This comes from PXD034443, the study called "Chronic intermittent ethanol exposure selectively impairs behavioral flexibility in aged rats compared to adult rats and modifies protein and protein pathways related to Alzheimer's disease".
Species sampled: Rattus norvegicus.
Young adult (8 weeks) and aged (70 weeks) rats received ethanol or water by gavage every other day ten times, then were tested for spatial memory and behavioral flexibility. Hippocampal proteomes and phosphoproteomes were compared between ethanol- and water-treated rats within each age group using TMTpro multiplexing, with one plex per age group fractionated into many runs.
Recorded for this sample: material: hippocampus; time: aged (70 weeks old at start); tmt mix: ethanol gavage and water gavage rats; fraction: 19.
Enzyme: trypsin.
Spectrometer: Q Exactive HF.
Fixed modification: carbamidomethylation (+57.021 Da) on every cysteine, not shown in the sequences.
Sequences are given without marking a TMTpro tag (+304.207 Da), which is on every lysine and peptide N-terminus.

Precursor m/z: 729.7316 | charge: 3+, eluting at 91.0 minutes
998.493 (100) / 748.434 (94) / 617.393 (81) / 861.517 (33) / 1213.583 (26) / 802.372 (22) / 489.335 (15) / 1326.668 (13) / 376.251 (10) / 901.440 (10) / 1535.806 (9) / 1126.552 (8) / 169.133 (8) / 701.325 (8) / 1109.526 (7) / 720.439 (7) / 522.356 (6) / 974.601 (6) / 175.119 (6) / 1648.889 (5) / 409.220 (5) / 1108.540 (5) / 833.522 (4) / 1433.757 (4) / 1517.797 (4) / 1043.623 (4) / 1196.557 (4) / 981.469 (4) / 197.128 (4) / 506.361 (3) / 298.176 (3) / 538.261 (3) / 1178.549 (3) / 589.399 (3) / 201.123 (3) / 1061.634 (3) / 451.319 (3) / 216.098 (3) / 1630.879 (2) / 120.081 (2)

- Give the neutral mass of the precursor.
  2186.173 Da [(m/z − 1.00728) × 3].

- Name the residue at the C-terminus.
  It is arginine (R).

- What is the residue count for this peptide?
  Peptide length = 16 residues.

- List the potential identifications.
  ALQMILSQPVTYEAYR [very high]

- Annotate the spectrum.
  998.493: y8, 748.434: b4, 617.393: b3, 861.517: b5, 1213.583: y10, 802.372: y6, 489.335: b2, 1326.668: y11, 376.251: b1, 901.440: y7, 1126.552: y9, 169.133: internal-PV-CO, 701.325: y5, 1109.526: y9-NH3, 720.439: a4, 974.601: b6, 175.119: y1, 409.220: y3, 1108.540: y9-H2O, 833.522: a5, 1043.623: b7-H2O, 1196.557: y10-NH3, 981.469: y8-NH3, 197.128: internal-PV, 298.176: internal-PVT, 538.261: y4, 589.399: a3, 201.123: internal-LS, 1061.634: b7, 216.098: internal-SQ

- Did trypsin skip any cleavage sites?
  Count: 0.

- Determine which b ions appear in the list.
  b1, b2, b3, b4, b5, b6 and b7.